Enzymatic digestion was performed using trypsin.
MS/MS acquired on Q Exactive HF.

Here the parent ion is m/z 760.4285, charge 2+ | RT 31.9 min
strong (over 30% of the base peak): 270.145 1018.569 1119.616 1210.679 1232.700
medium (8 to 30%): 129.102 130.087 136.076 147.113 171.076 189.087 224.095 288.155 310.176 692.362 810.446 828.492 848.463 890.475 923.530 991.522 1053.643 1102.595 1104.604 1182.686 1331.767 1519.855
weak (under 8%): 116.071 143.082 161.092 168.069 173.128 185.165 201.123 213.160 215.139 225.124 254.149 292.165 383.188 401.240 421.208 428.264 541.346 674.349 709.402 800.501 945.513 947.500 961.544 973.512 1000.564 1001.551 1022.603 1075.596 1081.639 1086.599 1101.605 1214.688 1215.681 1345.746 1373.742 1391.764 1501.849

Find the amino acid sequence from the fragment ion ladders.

Precursor m/z 760.4285 at 2+ works out to 1518.842 Da neutral mass.

The y series is read from the C-terminus and starts from water plus a proton (19.018):
y1 147.113: +128.095 = K
y2 310.176: +163.063 = Y
y? 692.362: +382.186 = a gap, left open
y? 848.463: +156.101 = R
y? 961.544: +113.081 = L/I
y? 1018.569: +57.025 = G
y? 1119.616: +101.047 = T
y? 1232.700: +113.084 = L/I
y? 1331.767: +99.067 = V
Step from the last y ion to MH+: 188.08 = a gap that fits S + T (order open)

In the b series, reading runs from the N-terminus and begins at a proton (1.007):
b2 189.087: +188.080 = a gap that fits G + M, or S + T (order open)
b3 288.155: +99.068 = V
b4 401.240: +113.085 = L/I
b? 828.492: +427.252 = a gap, left open
b? 1081.639: +253.147 = a gap that fits P + R (order open)
b? 1210.679: +129.040 = E
b? 1373.742: +163.063 = Y
Step from the last b ion to MH+ less water: 128.10 = K

These steps get as far as {188.080}VLTGLR{253.147}EYK, leaving the gaps open. I and L are not distinguished.

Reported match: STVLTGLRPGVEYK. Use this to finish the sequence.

Gap 188.080 -> ST (188.080)
Gap 253.147 -> PGV (253.143)
Peptide mass: 1518.841 Da (calculated).

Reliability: 0.99
Annotated peaks:
129.10 → y1-18
130.09 → y1-17
136.08 → imm Y
147.11 → y1
161.09 → a2
171.08 → b2-18
173.13 → internal-TV-28
185.17 → internal-VL-28
189.09 → b2
201.12 → internal-TV
213.16 → internal-VL
215.14 → internal-LT
254.15 → internal-PGV
270.15 → b3-18
288.16 → b3
292.17 → y2-18
310.18 → y2
401.24 → b4
421.21 → y3-18
428.26 → internal-TGLR
674.35 → y6-18
692.36 → y6
800.50 → a8
828.49 → b8
848.46 → y7
961.54 → y8
1000.56 → y9-18
1001.55 → y9-17
1018.57 → y9
1053.64 → a11
1081.64 → b11
1101.61 → y10-18
1102.60 → y10-17
1119.62 → y10
1182.69 → a12
1210.68 → b12
1214.69 → y11-18
1215.68 → y11-17
1232.70 → y11
1331.77 → y12
1345.75 → a13
1373.74 → b13
1519.86 → parent